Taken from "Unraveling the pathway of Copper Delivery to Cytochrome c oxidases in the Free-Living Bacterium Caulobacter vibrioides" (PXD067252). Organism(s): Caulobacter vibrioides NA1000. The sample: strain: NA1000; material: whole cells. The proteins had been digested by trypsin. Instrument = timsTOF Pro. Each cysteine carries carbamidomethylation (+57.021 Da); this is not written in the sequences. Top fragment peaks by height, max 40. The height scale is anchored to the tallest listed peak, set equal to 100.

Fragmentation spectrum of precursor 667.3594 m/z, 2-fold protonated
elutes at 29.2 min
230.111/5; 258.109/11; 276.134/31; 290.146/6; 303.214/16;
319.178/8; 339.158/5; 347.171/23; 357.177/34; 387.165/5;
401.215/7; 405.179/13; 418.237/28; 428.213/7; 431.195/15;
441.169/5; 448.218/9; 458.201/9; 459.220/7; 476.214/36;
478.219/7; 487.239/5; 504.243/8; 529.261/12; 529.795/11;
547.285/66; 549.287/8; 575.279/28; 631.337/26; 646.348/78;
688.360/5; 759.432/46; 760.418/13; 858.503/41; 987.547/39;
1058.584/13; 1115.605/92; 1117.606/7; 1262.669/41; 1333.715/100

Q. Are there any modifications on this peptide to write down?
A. Negative.

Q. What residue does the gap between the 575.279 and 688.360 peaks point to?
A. Measured gap 113.081 versus residue mass 113.084: a match to leucine or isoleucine (L/I).

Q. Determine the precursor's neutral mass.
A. The expression (m/z − 1.00728) × 2 evaluates to 1332.704 Da.

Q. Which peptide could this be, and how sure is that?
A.
* AFGAEVIVEDRK | 0.99

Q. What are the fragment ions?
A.
258.109 internal GAE
276.134 b3
303.214 y2
319.178 a4
347.171 b4
357.177 internal GAEV
401.215 y3-17
405.179 internal FGAE
418.237 y3
448.218 a5
458.201 b5-18
476.214 b5
529.795 y9(2+)
547.285 y4
575.279 b6
646.348 y5
688.360 b7
759.432 y6
858.503 y7
987.547 y8
1058.584 y9
1115.605 y10
1262.669 y11
1333.715 precursor

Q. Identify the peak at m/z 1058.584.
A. Peak m/z 1058.584 -> y9: the last 9 residues (AEVIVEDRK), charge 1+.

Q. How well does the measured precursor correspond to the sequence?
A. Compared with the calculated m/z (667.3592), the error amounts to +0.4 ppm.